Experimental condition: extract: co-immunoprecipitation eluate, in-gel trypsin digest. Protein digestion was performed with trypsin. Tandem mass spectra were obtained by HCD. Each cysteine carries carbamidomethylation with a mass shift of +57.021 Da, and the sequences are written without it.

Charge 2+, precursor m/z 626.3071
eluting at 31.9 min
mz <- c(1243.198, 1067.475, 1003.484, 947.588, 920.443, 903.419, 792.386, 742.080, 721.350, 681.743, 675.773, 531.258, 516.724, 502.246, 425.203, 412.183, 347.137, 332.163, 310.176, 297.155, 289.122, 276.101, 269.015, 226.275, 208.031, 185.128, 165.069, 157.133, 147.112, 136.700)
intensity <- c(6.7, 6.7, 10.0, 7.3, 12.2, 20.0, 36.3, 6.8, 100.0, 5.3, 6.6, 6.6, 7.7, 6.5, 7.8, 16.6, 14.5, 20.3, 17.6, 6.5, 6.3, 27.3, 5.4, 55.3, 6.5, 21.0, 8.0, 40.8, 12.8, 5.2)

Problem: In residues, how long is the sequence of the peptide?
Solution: Number of residues: 11.

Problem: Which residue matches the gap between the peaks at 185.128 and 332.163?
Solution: Between the peaks lies a gap of 147.035, matching methionine (M) with oxidation, for which the residue mass is 147.035.

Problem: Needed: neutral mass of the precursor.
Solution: A neutral mass of 1250.600 Da follows from (m/z − 1.00728) × 2.

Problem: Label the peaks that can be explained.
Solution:
ion	m/z
y1 +K	147.112
y2 +Y	310.176
y3 +D	425.203
y6 +PAQ	721.350
y7 +A	792.386
y8 +Q	920.443
y9 +M[+15.9949]	1067.475
b2 +AI	185.128
b3 +M[+15.9949]	332.163
b5 +QA	531.258
y8-17	903.419
y9-64	1003.484
a2	157.133
internal M[+15.9949]Q	276.101
internal QAP	297.155
internal M[+15.9949]QA	347.137
internal PAQD	412.183

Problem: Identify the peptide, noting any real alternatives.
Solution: AIM[+15.9949]QAPAQDYK
Estimated probability: 99%
Alternative assignments: -

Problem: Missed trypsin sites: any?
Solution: Zero.